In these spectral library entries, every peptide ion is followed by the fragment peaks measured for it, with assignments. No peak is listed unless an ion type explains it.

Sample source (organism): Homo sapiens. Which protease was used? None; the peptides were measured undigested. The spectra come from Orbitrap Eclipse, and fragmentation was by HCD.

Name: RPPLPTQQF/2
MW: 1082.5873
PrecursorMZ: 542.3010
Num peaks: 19
101.071 109 Imm-Q
120.081 290 Imm-F
166.087 296 y1
254.162 102 b2
276.135 324 y2-H2O
277.119 293 y2-NH3
294.145 100 y2
386.728 160 b7-H2O²⁺
436.304 332 a4
459.763 105 b8²⁺
464.299 999 b4
620.306 94 y5
634.405 108 a6
644.390 147 b6-H2O
662.399 335 b6
762.463 247 a7
790.458 516 b7
890.523 120 a8
918.517 184 b8
Probability: 0.99

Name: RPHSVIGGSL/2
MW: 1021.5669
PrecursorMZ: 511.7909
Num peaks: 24
110.071 316 Imm-H
132.102 566 y1
184.073 236 int(GGS-H2O)
201.123 372 y2-H2O
202.083 255 int(GGS)
219.134 843 y2
254.162 931 b2
280.159 193 b5-H2O²⁺
289.165 324 b5²⁺
315.167 365 y4-H2O
345.707 257 b6²⁺
374.218 320 b7²⁺
402.729 451 b8²⁺
478.254 213 b4
502.789 189 p-H2O²⁺
549.327 309 a5
577.323 945 b5
662.412 563 a6
690.407 753 b6
747.430 402 b7
804.450 999 b8
863.486 251 a9
873.474 321 b9-H2O
891.482 530 b9
Probability: 0.99

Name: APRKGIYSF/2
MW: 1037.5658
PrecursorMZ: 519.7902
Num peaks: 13
120.081 428 Imm-F
136.076 846 Imm-Y
166.086 709 y1
253.119 999 y2
393.736 309 b7²⁺
428.246 170 b8-H2O²⁺
437.252 398 b8²⁺
484.273 203 y8²⁺
510.786 263 p-H2O²⁺
595.406 369 a6
623.401 656 b6
758.469 450 a7
786.464 715 b7
Probability: 0.99

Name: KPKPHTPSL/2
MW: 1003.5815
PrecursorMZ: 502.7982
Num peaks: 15
110.071 191 Imm-H
219.134 272 y2
226.155 582 b2
316.187 999 y3
417.236 191 y4
437.250 163 b8²⁺
493.793 789 p-H2O²⁺
561.316 216 int(PKPHT)
588.361 156 b5
633.336 246 y6-H2O
651.340 280 y6
671.398 351 b6-H2O
689.409 522 b6
858.483 304 y8-H2O
876.493 545 y8
Probability: 0.99

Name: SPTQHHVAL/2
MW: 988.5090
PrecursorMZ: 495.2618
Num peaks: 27
110.071 348 Imm-H
132.102 269 y1
157.097 752 a2
171.113 232 int(VA)
185.092 364 b2
203.139 581 y2
237.135 202 int(HV)
275.126 175 int(HH)
335.657 168 b6-H2O²⁺
344.663 744 b6²⁺
394.197 608 b7²⁺
420.711 146 b8-H2O²⁺
429.716 686 b8²⁺
439.268 284 y4
451.747 623 y8²⁺
486.259 231 p-H2O²⁺
504.233 231 int(TQHH)
523.264 121 a5
533.249 144 b5-H2O
551.259 232 b5
576.327 247 y5
601.286 194 int(PTQHH)
660.323 281 a6
670.309 206 b6-H2O
688.318 999 b6
787.389 213 b7
805.434 396 y7
Probability: 0.99